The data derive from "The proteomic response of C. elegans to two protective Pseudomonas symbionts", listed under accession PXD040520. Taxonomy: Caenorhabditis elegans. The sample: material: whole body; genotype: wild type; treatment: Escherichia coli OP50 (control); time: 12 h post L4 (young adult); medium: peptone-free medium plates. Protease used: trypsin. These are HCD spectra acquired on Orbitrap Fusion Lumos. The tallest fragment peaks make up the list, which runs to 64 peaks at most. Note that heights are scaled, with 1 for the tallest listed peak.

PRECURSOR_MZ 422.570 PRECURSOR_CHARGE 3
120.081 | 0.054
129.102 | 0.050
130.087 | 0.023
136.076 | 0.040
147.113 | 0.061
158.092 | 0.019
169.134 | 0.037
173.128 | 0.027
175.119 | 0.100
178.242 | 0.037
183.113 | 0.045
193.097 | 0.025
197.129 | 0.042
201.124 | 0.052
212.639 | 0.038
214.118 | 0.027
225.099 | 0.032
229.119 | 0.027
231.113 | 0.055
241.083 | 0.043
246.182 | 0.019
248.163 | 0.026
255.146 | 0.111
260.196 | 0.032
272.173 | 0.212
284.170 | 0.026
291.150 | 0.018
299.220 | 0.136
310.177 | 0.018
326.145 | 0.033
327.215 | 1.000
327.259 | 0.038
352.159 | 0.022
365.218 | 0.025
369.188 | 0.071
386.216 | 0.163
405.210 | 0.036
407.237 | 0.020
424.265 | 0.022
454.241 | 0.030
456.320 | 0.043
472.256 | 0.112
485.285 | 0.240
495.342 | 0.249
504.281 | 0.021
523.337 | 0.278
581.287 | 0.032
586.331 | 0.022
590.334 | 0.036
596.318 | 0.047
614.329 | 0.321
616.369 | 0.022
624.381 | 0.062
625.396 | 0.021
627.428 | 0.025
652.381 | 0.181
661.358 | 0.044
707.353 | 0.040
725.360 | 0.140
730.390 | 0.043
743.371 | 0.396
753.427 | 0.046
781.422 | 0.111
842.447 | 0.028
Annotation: y1 +R (175.119), y2 +P (272.173), y3 +N (386.216), y4 +V (485.285), y5 +E (614.329), y6 +E (743.371), y7 +V (842.447), b3 +RGI (327.215), b4 +P (424.265), b4++ (212.639), b5 +V (523.337), b6 +E (652.381), b7 +E (781.422), y1-NH3 (158.092), y2-NH3 (255.146), y3-NH3 (369.188), y5-H2O (596.318), y6-H2O (725.360), b4-NH3 (407.237), a3 (299.220), a5 (495.342), a6 (624.381), a7 (753.427), int. PV-CO (169.134), int. PV (197.129), int. VE-CO (201.124), int. VN (214.118), int. VE (229.119)
Top hit: RGIPVEEVNPR (confidence 99%)
PTMs: none
Elemental formula: C54H92N18O17
Monoisotopic mass: 1264.6888 Da
Bonds covered: 8 of 10
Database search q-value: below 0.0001
Taxon: Caenorhabditis elegans
Neutral mass: 1264.688 Da